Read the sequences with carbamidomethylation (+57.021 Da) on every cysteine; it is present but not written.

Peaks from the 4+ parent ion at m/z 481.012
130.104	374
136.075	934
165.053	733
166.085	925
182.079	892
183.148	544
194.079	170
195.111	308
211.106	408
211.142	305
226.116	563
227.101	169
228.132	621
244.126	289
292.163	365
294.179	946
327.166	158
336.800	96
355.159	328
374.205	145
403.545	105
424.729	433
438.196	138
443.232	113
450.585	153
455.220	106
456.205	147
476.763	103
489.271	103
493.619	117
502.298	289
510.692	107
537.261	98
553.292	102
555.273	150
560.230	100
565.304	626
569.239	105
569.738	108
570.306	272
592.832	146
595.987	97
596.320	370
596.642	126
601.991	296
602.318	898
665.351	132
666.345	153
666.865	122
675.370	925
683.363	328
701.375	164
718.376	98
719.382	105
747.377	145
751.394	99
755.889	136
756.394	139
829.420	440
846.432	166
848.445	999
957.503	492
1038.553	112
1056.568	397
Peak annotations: 136.075 [imm. Y], 166.085 [y(1)], 183.148 [int. PI-CO], 211.106 [b(2)-NH3], 211.142 [int. PI], 227.101 [int. PE], 228.132 [b(2)], 244.126 [int. DK], 292.163 [int. YK], 294.179 [y(2)], 355.159 [int. PEQ], 374.205 [int. PIY], 424.729 [y(7)++], 450.585 [y(11)+++], 456.205 [int. PEQT], 502.298 [int. KPIY], 555.273 [b(5)-NH3], 565.304 [y(14)+++], 570.306 [y(9)++], 666.865 [y(11)-NH3++], 675.370 [y(11)++], 683.363 [int. PEQTVK], 751.394 [y(6)], 755.889 [b(13)-H2O++], 756.394 [b(13)-H2O++ 13C], 848.445 [y(7)], 1056.568 [b(9)-NH3]
ID: VQTDKPIYKPEQTVKF
ID confidence: probable, 90%
Modified residues: none
Chemical formula: C89H141N21O26
Matched intensity: 56%
Cleavages seen: 7 of 15
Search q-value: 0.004
Order not shown by the fragments: V1-Q2, T3-K5, P6-I7, Y8-K9, E11-V14

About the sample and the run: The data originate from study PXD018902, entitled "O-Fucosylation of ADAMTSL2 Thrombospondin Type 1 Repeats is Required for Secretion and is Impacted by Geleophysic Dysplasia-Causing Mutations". This sample is of Mus musculus origin. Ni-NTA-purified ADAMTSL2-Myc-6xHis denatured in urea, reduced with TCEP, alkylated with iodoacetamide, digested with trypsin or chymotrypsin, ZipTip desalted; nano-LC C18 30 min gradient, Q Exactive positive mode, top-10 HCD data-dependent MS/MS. enzyme=chymotrypsin. Acquired on Q Exactive with HCD.